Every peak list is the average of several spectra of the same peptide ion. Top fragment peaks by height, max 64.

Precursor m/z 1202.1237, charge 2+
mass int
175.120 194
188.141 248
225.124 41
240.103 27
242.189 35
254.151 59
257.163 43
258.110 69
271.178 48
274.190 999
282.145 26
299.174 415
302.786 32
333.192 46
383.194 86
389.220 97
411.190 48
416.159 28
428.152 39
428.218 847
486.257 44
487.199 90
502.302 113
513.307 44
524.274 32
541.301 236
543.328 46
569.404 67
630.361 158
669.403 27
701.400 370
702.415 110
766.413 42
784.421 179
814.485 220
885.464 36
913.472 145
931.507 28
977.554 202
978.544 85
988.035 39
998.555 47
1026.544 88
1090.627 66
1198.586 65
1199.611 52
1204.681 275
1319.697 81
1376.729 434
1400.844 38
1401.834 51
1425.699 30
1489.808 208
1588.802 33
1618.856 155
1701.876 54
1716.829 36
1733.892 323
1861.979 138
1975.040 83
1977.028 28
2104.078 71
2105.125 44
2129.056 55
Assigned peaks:
  175.120 y(1) +R
  274.190 y(2) +V
  389.220 y(3) +D
  502.302 y(4) +L
  630.361 y(5) +Q
  701.400 y(6) +A
  814.485 y(7) +I
  977.554 y(8) +Y
  1090.627 y(9) +L
  1204.681 y(10) +N
  1319.697 y(11) +D
  1376.729 y(12) +G
  1489.808 y(13) +L
  1618.856 y(14) +E
  1733.892 y(15) +D
  1861.979 y(16) +K
  931.507 y(16)++
  1975.040 y(17) +L
  988.035 y(17)++
  2104.078 y(18) +E
  257.163 y(2)-NH3
  282.145 b(2)-H2O
  411.190 b(3)-H2O
  524.274 b(4)-H2O
  240.103 int. QE-H2O
  242.189 int. LK
  258.110 int. QE
  428.218 int. AQLD
  486.257 int. ELKD
  702.415 y(6) isotope
  978.544 y(8) isotope
ID: [+58.0055]-LQELKDELGDNLYIAQLDVR
Assignment confidence: very strong, 99%
Formula: C105H171N27O37
Calculated monoisotopic mass: 2402.2329 Da
Bond coverage: 18 of 19
Protein match: NADP-dependent 3-hydroxy acid dehydrogenase YdfG (ydfG, P39831)

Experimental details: The sample was sourced from Escherichia coli. Fragmented using HCD.